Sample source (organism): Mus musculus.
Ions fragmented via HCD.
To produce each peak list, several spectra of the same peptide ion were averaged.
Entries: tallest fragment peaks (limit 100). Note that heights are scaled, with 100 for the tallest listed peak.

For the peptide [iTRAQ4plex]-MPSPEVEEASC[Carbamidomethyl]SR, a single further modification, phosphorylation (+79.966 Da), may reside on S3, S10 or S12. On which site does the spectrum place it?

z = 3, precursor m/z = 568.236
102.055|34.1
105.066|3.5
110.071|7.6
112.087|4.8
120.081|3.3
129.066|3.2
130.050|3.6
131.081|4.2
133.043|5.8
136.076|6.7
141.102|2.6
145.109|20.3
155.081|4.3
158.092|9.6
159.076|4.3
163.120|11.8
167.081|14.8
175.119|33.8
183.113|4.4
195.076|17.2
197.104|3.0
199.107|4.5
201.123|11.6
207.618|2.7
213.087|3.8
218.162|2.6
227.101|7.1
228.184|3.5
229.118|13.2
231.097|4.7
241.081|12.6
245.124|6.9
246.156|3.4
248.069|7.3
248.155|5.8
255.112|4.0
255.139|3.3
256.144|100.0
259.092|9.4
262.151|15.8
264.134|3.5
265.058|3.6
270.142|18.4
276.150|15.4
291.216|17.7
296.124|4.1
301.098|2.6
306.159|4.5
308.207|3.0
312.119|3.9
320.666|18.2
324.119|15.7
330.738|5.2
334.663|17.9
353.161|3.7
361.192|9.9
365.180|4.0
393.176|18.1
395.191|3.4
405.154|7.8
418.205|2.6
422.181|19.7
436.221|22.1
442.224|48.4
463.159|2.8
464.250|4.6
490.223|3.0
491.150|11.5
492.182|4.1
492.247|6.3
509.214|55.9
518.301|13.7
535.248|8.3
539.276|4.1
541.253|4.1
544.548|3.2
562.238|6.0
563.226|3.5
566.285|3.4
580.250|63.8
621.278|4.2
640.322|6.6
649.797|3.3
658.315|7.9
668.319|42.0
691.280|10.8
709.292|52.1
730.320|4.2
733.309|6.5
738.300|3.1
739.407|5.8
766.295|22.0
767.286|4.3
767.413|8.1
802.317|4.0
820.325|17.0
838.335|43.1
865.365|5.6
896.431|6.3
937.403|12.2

y(4) at 509.214, y(5) at 580.250 and y(6) at 709.292 will fit S3 but will not fit S10. Localization to S3 is in line with y(4) at 509.214, y(5) at 580.250 and y(6) at 709.292; localization to S12 is not. The residue carrying it is S3: [iTRAQ4plex]-MPS[Phospho]PEVEEASC[Carbamidomethyl]SR.

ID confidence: high, 99%
Peak annotations: 175.119 -> y(1), 262.151 -> y(2), 422.181 -> y(3), 509.214 -> y(4), 255.112 -> y(4) 2+, 580.250 -> y(5), 709.292 -> y(6), 838.335 -> y(7), 937.403 -> y(8), 276.150 -> b(1), 766.295 -> b(5), 865.365 -> b(6), 158.092 -> y(1)-NH3, 245.124 -> y(2)-NH3, 405.154 -> y(3)-NH3, 492.182 -> y(4)-NH3, 563.226 -> y(5)-NH3, 691.280 -> y(6)-H2O, 820.325 -> y(7)-H2O, 442.224 -> b(3)-H3PO4, 539.276 -> b(4)-H3PO4, 668.319 -> b(5)-H3PO4, 896.431 -> b(7)-H3PO4, 248.155 -> a(1), 738.300 -> a(5), 131.081 -> int AS-CO, 159.076 -> int AS, 199.107 -> int PE-CO, 201.123 -> int EV-CO, 227.101 -> int PE, 229.118 -> int EV, 231.097 -> int EE-CO, 241.081 -> int EE-H2O, 248.069 -> int SC[Carbamidomethyl], 259.092 -> int EE, 265.058 -> int PS[Phospho], 491.150 -> int PS[Phospho]PE, 102.055 -> immonium E, 112.087 -> immonium R-NH3, 133.043 -> immonium C(cam), 145.109 -> cleaved tag, 767.286 -> b(5) 13C